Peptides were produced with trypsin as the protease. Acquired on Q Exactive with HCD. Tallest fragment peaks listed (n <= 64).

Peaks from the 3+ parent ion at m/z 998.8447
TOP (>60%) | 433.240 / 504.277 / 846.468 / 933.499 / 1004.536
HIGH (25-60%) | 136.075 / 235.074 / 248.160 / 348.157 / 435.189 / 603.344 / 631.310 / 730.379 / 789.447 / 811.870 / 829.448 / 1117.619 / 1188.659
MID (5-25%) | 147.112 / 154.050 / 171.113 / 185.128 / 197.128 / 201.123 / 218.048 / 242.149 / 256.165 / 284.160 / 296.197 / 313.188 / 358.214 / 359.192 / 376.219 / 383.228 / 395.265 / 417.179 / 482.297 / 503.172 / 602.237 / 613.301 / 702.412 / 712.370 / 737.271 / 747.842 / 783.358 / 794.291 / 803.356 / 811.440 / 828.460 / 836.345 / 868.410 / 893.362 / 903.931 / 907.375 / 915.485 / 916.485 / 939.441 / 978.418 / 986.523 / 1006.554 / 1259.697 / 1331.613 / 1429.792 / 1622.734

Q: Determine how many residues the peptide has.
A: Residue count: 31.

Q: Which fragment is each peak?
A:
147.112,y1
248.160,y2
376.219,y3
433.240,y4
504.277,y5
603.344,y6
702.412,y7
789.447,y8
846.468,y9
933.499,y10
1004.536,y11
1117.619,y12
1188.659,y13
1259.697,y14
1429.792,y16
235.074,b2
348.157,b3
435.189,b4
631.310,b6
730.379,b7
829.448,b8
916.485,b9
1331.613,b13
1622.734,b16
359.192,y3-NH3
828.460,y9-H2O
915.485,y10-H2O
986.523,y11-H2O
284.160,b3-CH4SO
417.179,b4-H2O
613.301,b6-H2O
712.370,b7-H2O
811.440,b8-H2O
171.113,internal GL
185.128,internal LA
197.128,internal PV
201.123,internal IS
242.149,internal AGL
256.165,internal LAA
296.197,internal PVV
313.188,internal AGLA
383.228,internal SPVV
395.265,internal PVVV
482.297,internal PVVVS
136.075,imm(Y)

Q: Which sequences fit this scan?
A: {"SM[Oxidation]ISPVVVSNADDYAGLAALASGSVVAGQTK": 0.99}

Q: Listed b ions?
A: b2, b3, b4, b6, b7, b8, b9, b13 and b16.

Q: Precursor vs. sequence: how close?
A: That is an error of +3.6 ppm, since the calculated m/z is 998.8411.

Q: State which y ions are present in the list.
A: y1, y2, y3, y4, y5, y6, y7, y8, y9, y10, y11, y12, y13, y14 and y16.

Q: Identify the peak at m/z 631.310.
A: m/z 631.310 = b6; the first 6 residues (SMISPV), charge 1+.